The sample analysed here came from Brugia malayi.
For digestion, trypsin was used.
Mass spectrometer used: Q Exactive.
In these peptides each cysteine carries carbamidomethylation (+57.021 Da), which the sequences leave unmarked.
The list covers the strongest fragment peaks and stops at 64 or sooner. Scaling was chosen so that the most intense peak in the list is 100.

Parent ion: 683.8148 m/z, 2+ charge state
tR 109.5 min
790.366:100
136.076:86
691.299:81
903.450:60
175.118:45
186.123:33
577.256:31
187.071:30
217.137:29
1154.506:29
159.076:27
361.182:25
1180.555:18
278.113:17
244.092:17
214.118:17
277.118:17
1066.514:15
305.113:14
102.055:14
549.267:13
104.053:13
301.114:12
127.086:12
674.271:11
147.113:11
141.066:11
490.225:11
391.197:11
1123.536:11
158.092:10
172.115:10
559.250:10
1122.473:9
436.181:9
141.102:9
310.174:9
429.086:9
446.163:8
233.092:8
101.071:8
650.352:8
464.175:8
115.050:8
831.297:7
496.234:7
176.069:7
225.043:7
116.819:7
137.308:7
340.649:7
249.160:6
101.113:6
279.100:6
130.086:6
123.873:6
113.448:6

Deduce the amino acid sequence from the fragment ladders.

A precursor at m/z 683.8148 with charge 2+ means a neutral mass of 1365.615 Da.

y series, C-terminal residue first, counted from water plus a proton (19.018):
y1 175.118: +156.100 = R
y? 361.182: +186.064 = perhaps W, or A + D, or E + G (order unknown)
y? 490.225: +129.043 = E
y? 691.299: +201.074 = perhaps N + S (order unknown)
y? 903.450: +212.151 = perhaps L/I + V (order unknown)
y? 1066.514: +163.064 = Y
y? 1123.536: +57.022 = G
y? 1180.555: +57.019 = G
From the last y ion up to MH+: 186.07 = perhaps W, or A + D, or E + G (order unknown)

From a start of one proton (1.007), the b ions read from the N-terminal end:
b? 187.071: +186.064 = perhaps W, or A + D, or E + G (order unknown)
b? 244.092: +57.021 = G
b? 301.114: +57.022 = G
b? 464.175: +163.061 = Y
b? 577.256: +113.081 = L/I
b? 790.366: +213.110 = perhaps G + R, or N + V (order unknown)

b 577.256 plus y 691.299 differs from the neutral mass plus two protons by 99.07 = V
b 790.366 plus y 691.299 differs from the neutral mass plus two protons by 114.04 = N
b 790.366 plus y 490.225 differs from the neutral mass plus two protons by 87.04 = S

Putting the steps together: (186.064 Da)GGYLVNSE(186.064 Da)R. This is not a full sequence. Read L as L or I.

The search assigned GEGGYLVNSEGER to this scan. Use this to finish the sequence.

Gap 186.064 -> GE (186.064)
Gap 186.064 -> GE (186.064)
Its calculated mass is 1365.616 Da, and the precursor gives 1365.615.

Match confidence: 99%
Ions assigned: 175.118 y1; 361.182 y3; 490.225 y4; 691.299 y6; 903.450 y8; 1066.514 y9; 1123.536 y10; 1180.555 y11; 187.071 b2; 244.092 b3; 301.114 b4; 464.175 b5; 577.256 b6; 790.366 b8; 158.092 y1-17; 674.271 y6-17; 446.163 b5-18; 559.250 b6-18; 159.076 a2; 436.181 a5; 549.267 a6; 115.050 internal-GG; 186.123 internal-VN-28; 214.118 internal-VN; 278.113 internal-GGY; 391.197 internal-GGYL; 102.055 imm(E); 136.076 imm(Y)